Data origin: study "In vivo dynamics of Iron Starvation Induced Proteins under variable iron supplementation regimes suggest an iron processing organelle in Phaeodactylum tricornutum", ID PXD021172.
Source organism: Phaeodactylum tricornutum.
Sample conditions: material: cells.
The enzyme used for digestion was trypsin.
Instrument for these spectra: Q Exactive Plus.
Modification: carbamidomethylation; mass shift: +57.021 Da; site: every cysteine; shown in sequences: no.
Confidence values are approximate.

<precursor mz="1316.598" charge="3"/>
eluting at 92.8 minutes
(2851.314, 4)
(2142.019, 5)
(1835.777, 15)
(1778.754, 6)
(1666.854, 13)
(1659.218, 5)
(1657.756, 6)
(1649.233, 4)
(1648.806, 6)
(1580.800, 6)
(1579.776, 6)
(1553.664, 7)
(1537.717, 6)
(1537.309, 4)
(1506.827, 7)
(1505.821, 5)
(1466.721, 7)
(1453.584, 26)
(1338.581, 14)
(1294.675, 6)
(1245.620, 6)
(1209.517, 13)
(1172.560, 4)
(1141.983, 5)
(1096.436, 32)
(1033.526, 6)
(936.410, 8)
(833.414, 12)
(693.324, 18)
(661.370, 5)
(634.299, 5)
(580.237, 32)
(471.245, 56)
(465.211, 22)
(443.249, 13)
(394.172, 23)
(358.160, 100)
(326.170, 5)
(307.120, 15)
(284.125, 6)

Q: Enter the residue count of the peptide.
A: Its length is 35 residues.

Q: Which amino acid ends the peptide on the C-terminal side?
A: Lysine [K].

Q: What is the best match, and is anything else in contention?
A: [+42.0106]-SIDLYPAIIHEGDLSPDSFGPEVDEICNEIDASCK - 99%

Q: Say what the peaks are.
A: {"internal-GPE": 284.125, "internal-PEV": 326.170, "b3": 358.160, "y3": 394.172, "a4": 443.249, "y4": 465.211, "b4": 471.245, "y5": 580.237, "b5": 634.299, "internal-PAIIHE": 661.370, "y6": 693.324, "y8": 936.410, "y9": 1096.436, "y10": 1209.517, "b11": 1294.675, "y11": 1338.581, "y12": 1453.584, "b13": 1466.721, "b14": 1579.776, "b15-H2O": 1648.806, "y30-NH3²⁺": 1649.233, "y30²⁺": 1657.756, "b15": 1666.854, "y15": 1778.754, "y16": 1835.777}